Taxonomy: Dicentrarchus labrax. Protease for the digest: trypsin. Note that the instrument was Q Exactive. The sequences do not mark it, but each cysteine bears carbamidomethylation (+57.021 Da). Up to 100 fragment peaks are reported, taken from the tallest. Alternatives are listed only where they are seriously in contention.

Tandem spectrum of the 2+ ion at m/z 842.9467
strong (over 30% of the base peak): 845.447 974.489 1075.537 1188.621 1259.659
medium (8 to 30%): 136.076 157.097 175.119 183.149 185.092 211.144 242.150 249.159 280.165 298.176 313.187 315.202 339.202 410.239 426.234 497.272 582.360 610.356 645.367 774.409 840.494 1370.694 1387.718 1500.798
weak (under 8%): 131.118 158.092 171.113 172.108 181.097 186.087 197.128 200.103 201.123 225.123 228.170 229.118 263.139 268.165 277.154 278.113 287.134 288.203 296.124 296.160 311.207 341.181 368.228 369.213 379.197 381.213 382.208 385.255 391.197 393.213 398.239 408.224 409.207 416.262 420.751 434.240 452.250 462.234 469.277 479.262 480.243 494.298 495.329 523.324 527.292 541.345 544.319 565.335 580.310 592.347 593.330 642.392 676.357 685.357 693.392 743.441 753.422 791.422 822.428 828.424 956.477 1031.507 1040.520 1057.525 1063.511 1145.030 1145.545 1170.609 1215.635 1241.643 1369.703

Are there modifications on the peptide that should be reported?
No modifications to list.

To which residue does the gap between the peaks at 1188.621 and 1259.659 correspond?
The match is alanine (A): gap 71.038, residue mass 71.037.

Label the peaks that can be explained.
| m/z | ion |
|---|---|
| 1075.537 | y9 |
| 1259.659 | y11 |
| 1188.621 | y10 |
| 845.447 | y7 |
| 974.489 | y8 |
| 426.234 | b4 |
| 339.202 | int PLQ |
| 497.272 | b5 |
| 185.092 | b2 |
| 157.097 | a2 |
| 1387.718 | y12 |
| 298.176 | b3 |
| 645.367 | y5 |
| 280.165 | b3-18 |
| 774.409 | y6 |
| 175.119 | y1 |
| 183.149 | int PL-28 |
| 313.187 | int LQA |
| 1500.798 | y13 |
| 610.356 | b6 |
| 1370.694 | y12-17 |
| 410.239 | int PLQA |
| 582.360 | a6 |
| 242.150 | int LQ |
| 211.144 | int PL |
| 200.103 | int QA |
| 479.262 | b5-18 |
| 544.319 | y4 |
| 469.277 | a5 |
| 480.243 | b5-17 |
| 592.347 | b6-18 |
| 409.207 | b4-17 |
| 956.477 | y8-18 |
| 1241.643 | y11-18 |
| 416.262 | y3 |
| 288.203 | y2 |
| 408.224 | b4-18 |
| 1057.525 | y9-18 |
| 1170.609 | y10-18 |
| 685.357 | y12-18^2 |
| 523.324 | int PLQAL |
| 1369.703 | y12-18 |
| 158.092 | y1-17 |
| 693.392 | b7-18 |
| 398.239 | a4 |
| 172.108 | int QA-28 |
| 828.424 | y7-17 |
| 1040.520 | b10 |
| 527.292 | y4-17 |
| 822.428 | b8-18 |
| 593.330 | b6-17 |

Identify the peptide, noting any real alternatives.
#1 SPLQALTEAETQQLR: high